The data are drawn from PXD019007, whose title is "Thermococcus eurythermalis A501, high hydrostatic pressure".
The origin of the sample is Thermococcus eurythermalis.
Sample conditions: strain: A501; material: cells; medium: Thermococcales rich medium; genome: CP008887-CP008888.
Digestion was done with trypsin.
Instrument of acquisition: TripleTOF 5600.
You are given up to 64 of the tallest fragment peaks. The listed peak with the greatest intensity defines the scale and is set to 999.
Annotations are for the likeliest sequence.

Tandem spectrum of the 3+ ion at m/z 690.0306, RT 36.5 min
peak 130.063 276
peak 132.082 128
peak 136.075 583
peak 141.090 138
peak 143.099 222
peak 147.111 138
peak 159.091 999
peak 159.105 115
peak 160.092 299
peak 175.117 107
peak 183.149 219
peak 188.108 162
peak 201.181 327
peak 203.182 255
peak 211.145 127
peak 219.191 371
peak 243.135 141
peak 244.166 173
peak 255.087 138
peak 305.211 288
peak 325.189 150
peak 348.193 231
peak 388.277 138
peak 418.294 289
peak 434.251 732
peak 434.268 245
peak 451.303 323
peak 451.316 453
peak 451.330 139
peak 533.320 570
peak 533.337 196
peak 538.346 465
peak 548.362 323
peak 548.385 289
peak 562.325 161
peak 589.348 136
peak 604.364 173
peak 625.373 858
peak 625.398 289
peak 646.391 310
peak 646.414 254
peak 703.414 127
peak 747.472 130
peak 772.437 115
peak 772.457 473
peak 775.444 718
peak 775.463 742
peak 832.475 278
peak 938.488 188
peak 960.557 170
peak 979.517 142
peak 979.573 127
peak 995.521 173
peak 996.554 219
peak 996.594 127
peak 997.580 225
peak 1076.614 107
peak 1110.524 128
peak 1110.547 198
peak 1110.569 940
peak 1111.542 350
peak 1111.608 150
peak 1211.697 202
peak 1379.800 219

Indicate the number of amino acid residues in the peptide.
A total of 12 residues.

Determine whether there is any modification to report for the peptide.
Yes, it is modified: an iTRAQ 8-plex tag on the N-terminus and an iTRAQ 8-plex tag on K12.

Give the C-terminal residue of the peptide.
Lysine, K.

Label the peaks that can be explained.
451.316 is y1; 538.346 is y2; 625.373 is y3; 772.457 is y4; 434.251 is b1; 533.320 is b2; 646.414 is b3; 775.444 is b4; 938.488 is b5; 995.521 is b6; 1110.569 is b7; 136.075 is immonium Y; 159.091 is immonium W; 305.211 is intact tag

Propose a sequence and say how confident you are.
{"(+304.21)-EVLEYGDWFSSK(+304.21)": "99%"}

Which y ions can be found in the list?
y1, y2, y3 and y4.